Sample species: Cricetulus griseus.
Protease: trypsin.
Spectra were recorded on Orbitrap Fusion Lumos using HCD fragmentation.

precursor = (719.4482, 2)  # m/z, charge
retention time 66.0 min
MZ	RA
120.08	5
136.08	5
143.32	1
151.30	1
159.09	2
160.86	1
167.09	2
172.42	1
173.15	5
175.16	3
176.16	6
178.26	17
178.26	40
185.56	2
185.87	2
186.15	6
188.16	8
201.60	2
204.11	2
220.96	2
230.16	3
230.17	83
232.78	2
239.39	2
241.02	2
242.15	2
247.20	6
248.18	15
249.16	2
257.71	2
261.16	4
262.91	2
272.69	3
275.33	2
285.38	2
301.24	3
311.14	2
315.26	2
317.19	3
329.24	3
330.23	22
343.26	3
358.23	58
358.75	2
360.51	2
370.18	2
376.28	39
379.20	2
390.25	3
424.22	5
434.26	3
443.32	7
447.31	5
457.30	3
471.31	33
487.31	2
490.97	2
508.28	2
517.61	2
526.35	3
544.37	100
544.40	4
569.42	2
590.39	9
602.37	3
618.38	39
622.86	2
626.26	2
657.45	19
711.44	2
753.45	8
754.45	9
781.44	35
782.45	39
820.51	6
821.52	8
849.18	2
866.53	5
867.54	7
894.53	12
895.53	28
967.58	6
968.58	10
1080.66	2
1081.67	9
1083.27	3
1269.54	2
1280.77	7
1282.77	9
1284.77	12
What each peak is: {"y1": 376.28, "y2": 447.31, "y3": 544.37, "y4": 657.45, "y5": 820.51, "y6": 967.58, "y7": 1080.66, "b1": 358.23, "b2": 471.31, "b3": 618.38, "b4": 781.44, "b5": 894.53, "y3-H2O": 526.35, "a1": 330.23, "a2": 443.32, "a3": 590.39, "a4": 753.45, "a5": 866.53, "internal-LF": 261.16, "internal-FY": 311.14, "internal-LFY": 424.22, "imm. F": 120.08, "imm. Y": 136.08, "intact tag": 230.17}
Shortlist:
1. (tmt)-QLFYLPAK(tmt) - 99%
Molecular formula: C65[13C]8H114N12[15N]2O15 | Calculated mass: 1436.8797 Da | Intensity explained: 60% | Backbone bonds with an ion: 7 of 7 | Residues whose order the peaks leave open: none